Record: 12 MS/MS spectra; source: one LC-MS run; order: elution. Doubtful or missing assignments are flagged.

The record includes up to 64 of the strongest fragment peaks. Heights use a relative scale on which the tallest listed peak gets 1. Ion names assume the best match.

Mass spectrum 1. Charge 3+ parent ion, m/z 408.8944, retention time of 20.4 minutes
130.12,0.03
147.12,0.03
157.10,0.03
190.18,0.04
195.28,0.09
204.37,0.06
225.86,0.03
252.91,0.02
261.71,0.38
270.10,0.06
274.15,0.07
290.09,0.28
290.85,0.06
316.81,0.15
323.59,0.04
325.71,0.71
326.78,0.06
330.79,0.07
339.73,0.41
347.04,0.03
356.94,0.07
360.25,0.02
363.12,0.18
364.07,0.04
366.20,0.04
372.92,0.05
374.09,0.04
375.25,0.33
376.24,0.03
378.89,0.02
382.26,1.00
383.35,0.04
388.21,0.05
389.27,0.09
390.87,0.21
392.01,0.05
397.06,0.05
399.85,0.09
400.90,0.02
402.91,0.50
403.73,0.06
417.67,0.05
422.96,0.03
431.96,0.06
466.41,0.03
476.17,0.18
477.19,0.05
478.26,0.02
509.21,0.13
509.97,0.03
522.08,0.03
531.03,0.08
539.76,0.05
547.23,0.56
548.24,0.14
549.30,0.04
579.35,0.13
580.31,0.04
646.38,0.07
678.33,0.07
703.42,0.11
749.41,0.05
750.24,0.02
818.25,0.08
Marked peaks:
147.12 → y1 +K
363.12 → y3 +SE
476.17 → y4 +I
547.23 → y5 +A
274.15 → y5++
646.38 → y6 +V
703.42 → y7 +G
818.25 → y8 +D
270.10 → b2 +RL
261.71 → b4++ +HD
579.35 → b5 +G
290.09 → b5++
678.33 → b6 +V
339.73 → b6++
749.41 → b7 +A
375.25 → b7++
539.76 → b10++ +ISE
389.27 → b3-H2O
195.28 → b3-H2O++
402.91 → p-H2O+++
364.07 → y3 M+1
477.19 → y4 M+1
548.24 → y5 M+1
580.31 → b5 M+1
750.24 → b7 M+1
Assignment: RLHDGVAISEK
Reliability: very high

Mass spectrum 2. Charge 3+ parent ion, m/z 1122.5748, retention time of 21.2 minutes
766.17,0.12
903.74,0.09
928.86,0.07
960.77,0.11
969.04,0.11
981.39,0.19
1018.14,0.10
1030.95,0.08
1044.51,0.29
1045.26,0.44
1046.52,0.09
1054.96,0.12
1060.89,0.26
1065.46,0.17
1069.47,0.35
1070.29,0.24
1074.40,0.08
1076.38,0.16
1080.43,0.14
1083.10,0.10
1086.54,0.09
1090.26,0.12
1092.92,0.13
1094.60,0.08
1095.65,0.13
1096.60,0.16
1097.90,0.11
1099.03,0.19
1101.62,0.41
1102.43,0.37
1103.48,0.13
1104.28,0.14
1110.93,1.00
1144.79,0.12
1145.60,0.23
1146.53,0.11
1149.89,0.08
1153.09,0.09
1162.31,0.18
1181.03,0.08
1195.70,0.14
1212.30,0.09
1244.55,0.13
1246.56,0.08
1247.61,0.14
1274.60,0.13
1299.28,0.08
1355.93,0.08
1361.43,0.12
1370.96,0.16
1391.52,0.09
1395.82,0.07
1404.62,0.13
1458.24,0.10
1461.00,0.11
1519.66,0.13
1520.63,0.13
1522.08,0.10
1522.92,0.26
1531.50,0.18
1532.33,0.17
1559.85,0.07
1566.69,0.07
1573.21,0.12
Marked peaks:
1044.51 → y10
1145.60 → y11 +T
1246.56 → y12 +T
1404.62 → y14 +GT
1519.66 → y15 +D
1018.14 → y19++
1559.85 → b14
981.39 → b17++ +WTD
1110.93 → b20++ +GTT
1274.60 → b23++ +TPE
1531.50 → b28++
1146.53 → y11 M+1
1520.63 → y15 M+1
Assignment: VGQITDFDKLTLEVWTDGTTTPEEALSLSAK
Reliability: high

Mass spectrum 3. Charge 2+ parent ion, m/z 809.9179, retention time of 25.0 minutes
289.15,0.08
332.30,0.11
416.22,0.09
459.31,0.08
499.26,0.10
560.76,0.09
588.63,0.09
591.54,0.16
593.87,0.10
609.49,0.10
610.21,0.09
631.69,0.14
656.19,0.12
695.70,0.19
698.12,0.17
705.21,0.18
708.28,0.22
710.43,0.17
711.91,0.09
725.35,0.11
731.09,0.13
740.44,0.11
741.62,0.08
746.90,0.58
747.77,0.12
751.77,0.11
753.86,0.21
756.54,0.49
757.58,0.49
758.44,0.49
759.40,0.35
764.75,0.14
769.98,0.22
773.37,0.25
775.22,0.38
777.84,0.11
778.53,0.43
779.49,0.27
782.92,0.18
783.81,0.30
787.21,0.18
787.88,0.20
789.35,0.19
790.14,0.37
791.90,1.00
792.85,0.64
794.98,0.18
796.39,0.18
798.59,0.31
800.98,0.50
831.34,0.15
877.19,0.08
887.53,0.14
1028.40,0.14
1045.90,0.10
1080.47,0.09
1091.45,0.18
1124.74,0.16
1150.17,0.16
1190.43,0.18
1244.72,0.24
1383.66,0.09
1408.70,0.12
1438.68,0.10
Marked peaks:
289.15 → y3 +AAK
1091.45 → y10
1190.43 → y11 +V
1408.70 → y13 +FA
789.35 → b7
1383.66 → b13-H2O
800.98 → p-H2O++
Assignment: IPFAVC(+57.02)TNKPDSAAK
Reliability: high

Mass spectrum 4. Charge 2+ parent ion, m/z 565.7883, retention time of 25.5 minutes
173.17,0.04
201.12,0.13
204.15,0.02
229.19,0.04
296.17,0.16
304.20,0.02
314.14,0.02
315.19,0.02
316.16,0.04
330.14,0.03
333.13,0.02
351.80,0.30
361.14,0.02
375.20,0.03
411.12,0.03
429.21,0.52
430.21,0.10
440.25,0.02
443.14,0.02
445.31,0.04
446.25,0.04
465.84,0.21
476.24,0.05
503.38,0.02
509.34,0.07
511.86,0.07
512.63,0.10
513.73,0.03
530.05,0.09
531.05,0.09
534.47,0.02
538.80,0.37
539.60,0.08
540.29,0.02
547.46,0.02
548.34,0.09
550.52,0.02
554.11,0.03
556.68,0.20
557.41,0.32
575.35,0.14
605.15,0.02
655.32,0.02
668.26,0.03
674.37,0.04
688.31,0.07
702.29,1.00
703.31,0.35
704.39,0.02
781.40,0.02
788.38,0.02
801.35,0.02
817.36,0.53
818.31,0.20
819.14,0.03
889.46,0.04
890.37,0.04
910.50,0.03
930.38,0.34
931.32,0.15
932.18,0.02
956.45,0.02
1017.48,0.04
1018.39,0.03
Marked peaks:
304.20 → y2 +ER
375.20 → y3 +A
476.24 → y4 +T
702.29 → y6 +PE
351.80 → y6++
817.36 → y7 +D
930.38 → y8 +I
465.84 → y8++
1017.48 → y9 +S
201.12 → b2 +LS
314.14 → b3 +I
429.21 → b4 +D
655.32 → b6 +PE
956.45 → b9 +TAE
296.17 → b3-H2O
411.12 → b4-H2O
173.17 → a2
556.68 → p-H2O++
430.21 → b4 M+1
703.31 → y6 M+1
818.31 → y7 M+1
931.32 → y8 M+1
1018.39 → y9 M+1
Assignment: LSIDPETAER
Reliability: very high

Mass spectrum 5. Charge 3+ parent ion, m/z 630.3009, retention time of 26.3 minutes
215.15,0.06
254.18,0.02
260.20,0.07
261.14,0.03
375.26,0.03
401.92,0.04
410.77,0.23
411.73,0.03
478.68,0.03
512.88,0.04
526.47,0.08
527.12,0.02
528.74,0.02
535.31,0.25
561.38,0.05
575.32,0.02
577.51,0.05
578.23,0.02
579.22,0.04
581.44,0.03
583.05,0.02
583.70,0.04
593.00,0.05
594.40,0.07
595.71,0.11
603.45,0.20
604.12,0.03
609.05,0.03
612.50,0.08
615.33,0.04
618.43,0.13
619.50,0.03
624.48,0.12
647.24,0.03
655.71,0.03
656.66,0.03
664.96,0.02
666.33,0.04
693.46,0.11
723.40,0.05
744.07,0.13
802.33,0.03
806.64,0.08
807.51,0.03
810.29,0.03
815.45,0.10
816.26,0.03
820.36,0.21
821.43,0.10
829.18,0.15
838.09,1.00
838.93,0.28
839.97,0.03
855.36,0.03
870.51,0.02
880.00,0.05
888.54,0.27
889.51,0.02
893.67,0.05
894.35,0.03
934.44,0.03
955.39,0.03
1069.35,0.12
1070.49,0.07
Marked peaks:
260.20 → y2 +LK
375.26 → y3 +D
579.22 → y5 +GF
666.33 → y6 +S
723.40 → y7 +G
820.36 → y8 +P
410.77 → y8++
934.44 → y9 +N
664.96 → y12++ +HQE
693.46 → y13++ +G
744.07 → y14++ +T
838.09 → y16++ +GM
888.54 → y17++ +T
215.15 → b2 +IT
955.39 → b9
1069.35 → b10 +N
535.31 → b10++
612.50 → b12++ +PG
815.45 → b16++
254.18 → b3-H2O
526.47 → b10-H2O++
603.45 → b12-H2O++
829.18 → y16-H2O++ or y16-NH3++
624.48 → p-H2O+++
821.43 → y8 M+1
1070.49 → b10 M+1
Assignment: ITGMTGHQENPGSGFDLK
Reliability: very high

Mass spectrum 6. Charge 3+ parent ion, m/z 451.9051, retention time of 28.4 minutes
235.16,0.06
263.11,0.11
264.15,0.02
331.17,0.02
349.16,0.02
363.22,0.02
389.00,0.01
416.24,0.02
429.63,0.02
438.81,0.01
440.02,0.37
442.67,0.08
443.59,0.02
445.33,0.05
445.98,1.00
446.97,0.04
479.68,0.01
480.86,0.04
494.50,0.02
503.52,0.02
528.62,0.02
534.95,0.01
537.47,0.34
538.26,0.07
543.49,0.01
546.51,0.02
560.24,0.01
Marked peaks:
263.11 → b2 +YV
445.33 → y9-H2O++
480.86 → y10-H2O++
235.16 → a2
537.47 → y11-H2O++ or b11-H2O++
445.98 → p-H2O+++
Assignment: YVLALDAGTTSSR
Reliability: high

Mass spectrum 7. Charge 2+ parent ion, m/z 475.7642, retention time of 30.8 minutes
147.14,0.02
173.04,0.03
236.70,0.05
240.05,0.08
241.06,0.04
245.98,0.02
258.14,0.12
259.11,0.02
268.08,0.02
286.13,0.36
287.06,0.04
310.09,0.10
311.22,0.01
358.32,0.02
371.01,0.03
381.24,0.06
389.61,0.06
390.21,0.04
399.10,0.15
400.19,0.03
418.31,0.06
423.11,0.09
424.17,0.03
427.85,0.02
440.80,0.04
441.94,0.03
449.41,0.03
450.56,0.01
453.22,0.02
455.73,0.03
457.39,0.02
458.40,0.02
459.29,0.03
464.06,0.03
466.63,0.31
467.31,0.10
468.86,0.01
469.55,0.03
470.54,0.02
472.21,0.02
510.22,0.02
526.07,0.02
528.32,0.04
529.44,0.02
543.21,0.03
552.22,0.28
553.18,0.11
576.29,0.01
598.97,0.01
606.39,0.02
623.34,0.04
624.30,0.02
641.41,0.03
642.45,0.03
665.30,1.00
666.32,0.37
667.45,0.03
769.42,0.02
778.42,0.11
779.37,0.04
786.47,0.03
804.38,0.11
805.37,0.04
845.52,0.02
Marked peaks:
310.09 → y2 +YK
423.11 → y3 +I
552.22 → y4 +E
665.30 → y5 +L
778.42 → y6 +L
418.31 → y7++ +G
173.04 → b2 +DG
286.13 → b3 +L
399.10 → b4 +L
528.32 → b5 +E
641.41 → b6 +I
804.38 → b7 +Y
268.08 → b3-H2O
510.22 → b5-H2O
623.34 → b6-H2O
258.14 → a3
466.63 → p-H2O++
400.19 → b4 M+1
424.17 → y3 M+1
529.44 → b5 M+1
553.18 → y4 M+1
624.30 → b6-H2O M+1
666.32 → y5 M+1
779.37 → y6 M+1
805.37 → b7 M+1
Assignment: DGLLEIYK
Reliability: very high

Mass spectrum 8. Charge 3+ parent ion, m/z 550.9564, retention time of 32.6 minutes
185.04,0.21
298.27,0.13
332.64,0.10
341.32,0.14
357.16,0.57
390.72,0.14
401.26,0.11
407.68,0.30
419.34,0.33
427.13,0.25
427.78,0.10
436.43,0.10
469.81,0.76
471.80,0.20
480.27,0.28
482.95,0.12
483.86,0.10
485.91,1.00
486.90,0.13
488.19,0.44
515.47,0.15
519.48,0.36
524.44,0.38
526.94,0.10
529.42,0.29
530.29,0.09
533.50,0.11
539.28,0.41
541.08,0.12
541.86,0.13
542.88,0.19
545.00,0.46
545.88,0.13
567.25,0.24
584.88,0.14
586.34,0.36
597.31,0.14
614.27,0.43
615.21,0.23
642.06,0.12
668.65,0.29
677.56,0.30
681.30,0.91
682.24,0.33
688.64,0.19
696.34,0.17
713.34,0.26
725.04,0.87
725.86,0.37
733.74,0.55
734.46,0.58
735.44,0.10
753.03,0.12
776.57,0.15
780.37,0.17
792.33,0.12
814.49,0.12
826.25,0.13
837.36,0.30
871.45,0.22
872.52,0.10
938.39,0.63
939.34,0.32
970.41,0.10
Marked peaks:
480.27 → y4
567.25 → y5 +S
681.30 → y6 +N
780.37 → y7 +V
390.72 → y7++
837.36 → y8 +G
419.34 → y8++
938.39 → y9 +T
469.81 → y9++
519.48 → y10++ +V
584.88 → y11++ +M
642.06 → y12++ +N
677.56 → y13++ +A
733.74 → y14++ +I
185.04 → b2 +AL
298.27 → b3 +I
614.27 → b6 +ANM
713.34 → b7 +V
814.49 → b8 +T
407.68 → b8++
871.45 → b9 +G
436.43 → b9++
970.41 → b10 +V
485.91 → b10++
542.88 → b11++ +N
586.34 → b12++ +S
688.64 → b14++ +GF
753.03 → b15++ +E
597.31 → b6-NH3
696.34 → b7-NH3
545.00 → p-H2O+++
682.24 → y6 M+1
872.52 → b9 M+1
939.34 → y9 M+1
Assignment: ALIANMVTGVNSGFEK
Reliability: very high

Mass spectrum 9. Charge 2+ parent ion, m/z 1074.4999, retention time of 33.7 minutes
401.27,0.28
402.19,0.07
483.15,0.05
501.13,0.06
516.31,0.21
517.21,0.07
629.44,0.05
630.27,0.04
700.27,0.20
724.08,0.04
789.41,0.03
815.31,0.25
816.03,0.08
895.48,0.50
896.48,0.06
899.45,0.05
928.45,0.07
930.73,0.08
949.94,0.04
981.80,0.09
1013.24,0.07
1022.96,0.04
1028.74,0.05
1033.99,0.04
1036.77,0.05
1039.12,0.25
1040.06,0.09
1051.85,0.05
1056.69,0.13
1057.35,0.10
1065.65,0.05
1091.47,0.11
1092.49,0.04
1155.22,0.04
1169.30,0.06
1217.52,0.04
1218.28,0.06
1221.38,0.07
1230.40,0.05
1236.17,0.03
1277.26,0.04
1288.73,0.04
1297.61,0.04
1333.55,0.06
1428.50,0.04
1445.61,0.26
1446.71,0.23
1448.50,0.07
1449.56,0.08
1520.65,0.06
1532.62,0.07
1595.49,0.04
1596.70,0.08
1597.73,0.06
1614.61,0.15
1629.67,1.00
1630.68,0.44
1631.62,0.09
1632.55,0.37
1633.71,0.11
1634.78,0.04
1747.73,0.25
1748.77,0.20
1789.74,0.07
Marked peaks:
401.27 → y3 +PER
516.31 → y4 +D
629.44 → y5 +I
700.27 → y6 +A
815.31 → y7 +D
1091.47 → y9 +YL
1445.61 → y12 +PQE
1532.62 → y13 +S
1629.67 → y14 +P
1789.74 → y15 +C(+57.02)
895.48 → y15++
930.73 → y16++ +A
981.80 → y17++ +T
1057.35 → b10
1333.55 → b12 +YL
1448.50 → b13 +D
1632.55 → b15 +AI
1747.73 → b16 +D
1428.50 → y12-NH3
501.13 → b5-H2O
1614.61 → b15-H2O
1065.65 → p-H2O++
402.19 → y3 M+1
517.21 → y4 M+1
1092.49 → y9 M+1
1446.71 → y12 M+1
1449.56 → b13 M+1
1630.68 → y14 M+1
1633.71 → b15 M+1
1748.77 → b16 M+1
Assignment: VSTAC(+57.02)PSPQEYLDAIDPER
Reliability: very high

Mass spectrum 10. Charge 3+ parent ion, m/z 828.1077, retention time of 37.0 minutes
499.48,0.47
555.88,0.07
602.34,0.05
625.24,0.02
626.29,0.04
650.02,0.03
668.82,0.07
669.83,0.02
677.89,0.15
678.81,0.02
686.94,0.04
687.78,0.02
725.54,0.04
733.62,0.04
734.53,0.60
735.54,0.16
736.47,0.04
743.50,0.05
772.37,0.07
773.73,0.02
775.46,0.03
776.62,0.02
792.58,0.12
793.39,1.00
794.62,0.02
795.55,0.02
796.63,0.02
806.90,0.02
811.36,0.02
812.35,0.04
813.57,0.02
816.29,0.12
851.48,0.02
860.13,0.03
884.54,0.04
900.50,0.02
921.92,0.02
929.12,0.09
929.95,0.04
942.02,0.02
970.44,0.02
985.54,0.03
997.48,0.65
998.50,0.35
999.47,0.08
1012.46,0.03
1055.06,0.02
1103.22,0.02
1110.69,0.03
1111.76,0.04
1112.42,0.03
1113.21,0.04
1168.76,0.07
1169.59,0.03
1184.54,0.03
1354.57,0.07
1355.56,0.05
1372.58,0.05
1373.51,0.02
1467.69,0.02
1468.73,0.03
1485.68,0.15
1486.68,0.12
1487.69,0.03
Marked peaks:
602.34 → y5
772.37 → y7 +GI
900.50 → y8 +Q
997.48 → y9 +P
499.48 → y9++
1110.69 → y10 +L
555.88 → y10++
650.02 → y12++ +ST
792.58 → y15++ +IGD
929.12 → y18++ +DAS
985.54 → y19++ +I
626.29 → b6
812.35 → b8 +DA
1012.46 → b10 +SI
1184.54 → b12 +GD
1372.58 → b14 +ST
686.94 → b14++
1485.68 → b15 +L
743.50 → b15++
884.54 → b18++ +PQG
1354.57 → b14-H2O
677.89 → b14-H2O++
1467.69 → b15-H2O
734.53 → b15-H2O++
998.50 → y9 M+1
1373.51 → b14 M+1
1486.68 → b15 M+1
Assignment: LEGNVIDASIGDSTLPQGINDIIK
Reliability: high

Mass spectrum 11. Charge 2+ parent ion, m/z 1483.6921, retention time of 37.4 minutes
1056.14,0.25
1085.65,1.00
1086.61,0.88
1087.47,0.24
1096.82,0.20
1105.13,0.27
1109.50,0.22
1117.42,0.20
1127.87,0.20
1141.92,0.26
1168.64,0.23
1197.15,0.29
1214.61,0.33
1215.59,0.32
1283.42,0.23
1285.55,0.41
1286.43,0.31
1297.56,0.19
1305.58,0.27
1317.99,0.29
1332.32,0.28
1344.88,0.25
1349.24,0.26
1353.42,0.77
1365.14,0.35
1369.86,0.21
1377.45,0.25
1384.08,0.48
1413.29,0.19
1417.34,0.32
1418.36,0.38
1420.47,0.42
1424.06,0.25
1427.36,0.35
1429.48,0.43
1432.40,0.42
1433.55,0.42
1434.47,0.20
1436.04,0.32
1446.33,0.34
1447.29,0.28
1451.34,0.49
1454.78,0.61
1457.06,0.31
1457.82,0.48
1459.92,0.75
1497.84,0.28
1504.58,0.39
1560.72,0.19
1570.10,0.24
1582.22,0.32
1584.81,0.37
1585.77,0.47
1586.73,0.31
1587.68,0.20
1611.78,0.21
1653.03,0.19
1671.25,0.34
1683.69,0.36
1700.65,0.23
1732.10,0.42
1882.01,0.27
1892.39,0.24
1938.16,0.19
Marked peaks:
1085.65 → y10
1214.61 → y11 +E
1285.55 → y12 +A
1584.81 → y15 +EVA
1683.69 → y16 +V
1283.42 → b12
1882.01 → b18
1215.59 → y11 M+1
1286.43 → y12 M+1
Assignment: SASAYETEELMAVEVAAEPAAENSPMLR
Reliability: low

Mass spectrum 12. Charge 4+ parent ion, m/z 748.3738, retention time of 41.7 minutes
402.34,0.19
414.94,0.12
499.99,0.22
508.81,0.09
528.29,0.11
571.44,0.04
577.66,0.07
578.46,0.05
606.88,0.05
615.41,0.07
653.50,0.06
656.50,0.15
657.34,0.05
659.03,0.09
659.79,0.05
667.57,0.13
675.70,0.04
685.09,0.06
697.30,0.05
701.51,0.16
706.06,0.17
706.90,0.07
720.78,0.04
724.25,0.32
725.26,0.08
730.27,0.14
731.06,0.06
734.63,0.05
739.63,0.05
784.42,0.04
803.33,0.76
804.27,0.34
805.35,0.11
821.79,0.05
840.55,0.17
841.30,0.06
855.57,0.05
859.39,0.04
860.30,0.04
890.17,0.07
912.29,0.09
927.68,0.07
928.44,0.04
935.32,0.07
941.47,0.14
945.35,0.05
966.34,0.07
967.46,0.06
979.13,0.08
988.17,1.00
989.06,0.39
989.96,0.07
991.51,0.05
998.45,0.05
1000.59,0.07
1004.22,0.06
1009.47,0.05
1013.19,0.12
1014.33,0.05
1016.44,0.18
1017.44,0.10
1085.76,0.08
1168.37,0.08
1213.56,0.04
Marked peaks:
803.33 → y6
402.34 → y6++
966.34 → y7 +Y
1168.37 → y9 +DS
840.55 → y14++
988.17 → y17++ +PVV
528.29 → b5
615.41 → b6 +S
945.35 → b10
1016.44 → b11 +A
508.81 → b11++
656.50 → b14++ +PVV
855.57 → b18++
912.29 → b19++ +L
1013.19 → b21++ +DS
998.45 → b11-H2O
804.27 → y6 M+1
1017.44 → b11 M+1
Assignment: GLPFLSGEGSAPVVGVEILDSYPEDWEK
Reliability: high

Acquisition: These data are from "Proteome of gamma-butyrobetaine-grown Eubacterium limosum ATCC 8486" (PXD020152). The sample is from Eubacterium limosum. Sample details: strain: ATCC 8486; genome: CP019962.1; material: cells; treatment: gamma-butyrobetaine as growth substrate; dose: 50 mM; medium: defined anaerobic low salt medium. Protease for the digest: trypsin. Instrument for these spectra: Orbitrap Fusion. Expect fragment mass errors of up to 0.5 m/z.